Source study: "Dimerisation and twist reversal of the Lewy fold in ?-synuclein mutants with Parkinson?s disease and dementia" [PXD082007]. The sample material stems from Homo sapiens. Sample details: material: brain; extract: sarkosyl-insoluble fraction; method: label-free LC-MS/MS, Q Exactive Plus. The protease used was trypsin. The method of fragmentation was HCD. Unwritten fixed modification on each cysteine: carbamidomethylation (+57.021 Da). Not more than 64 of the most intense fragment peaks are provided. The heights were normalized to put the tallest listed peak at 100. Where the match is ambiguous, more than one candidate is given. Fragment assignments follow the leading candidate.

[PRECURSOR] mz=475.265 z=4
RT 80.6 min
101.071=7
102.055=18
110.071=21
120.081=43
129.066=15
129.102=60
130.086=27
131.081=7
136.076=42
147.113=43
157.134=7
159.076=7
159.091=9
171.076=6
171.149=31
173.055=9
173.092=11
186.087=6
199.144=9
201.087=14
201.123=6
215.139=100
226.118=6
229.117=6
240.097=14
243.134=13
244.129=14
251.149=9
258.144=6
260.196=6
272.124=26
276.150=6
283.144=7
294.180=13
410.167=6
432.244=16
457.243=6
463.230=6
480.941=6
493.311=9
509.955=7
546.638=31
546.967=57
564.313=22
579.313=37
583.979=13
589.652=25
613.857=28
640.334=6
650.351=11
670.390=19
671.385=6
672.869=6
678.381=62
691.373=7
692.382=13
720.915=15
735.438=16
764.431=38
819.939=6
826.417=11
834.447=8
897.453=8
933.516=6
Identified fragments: 147.113 -> y1 +K | 294.180 -> y2 +F | 457.243 -> y3 +Y | 564.313 -> y9^2 | 670.390 -> y11^2 +IV | 720.915 -> y12^2 +T | 480.941 -> y12^3 | 764.431 -> y13^2 +S | 509.955 -> y13^3 | 243.134 -> b2 +LE | 129.102 -> y1-H2O | 130.086 -> y1-NH3 | 640.334 -> y5-NH3 | 819.939 -> y14-NH3^2 | 215.139 -> a2 | 258.144 -> int(GTV) | 101.071 -> imm Q | 102.055 -> imm E | 120.081 -> imm F | 136.076 -> imm Y
Best hit: LEQSTIVKERGTVYFK (confidence 99%)
PTMs: none | Molecular formula: C86H140N22O26 | Intensity explained: 44% | From protein: Peptidyl-prolyl cis-trans isomerase FKBP4 (FKBP4, Q02790) | Protein positions: 267-282 | Species: Homo sapiens | Observed mass: 1897.031 Da | Order taken from the database: L1-E2, I6-V7, K8-V13
Looks chimeric with: DGVVFGVEK, charge 2, m/z 475.25; its peaks: 173.055 -> b2 | 272.124 -> b3 | 432.244 -> y4 | 579.313 -> y5 | 678.381 -> y6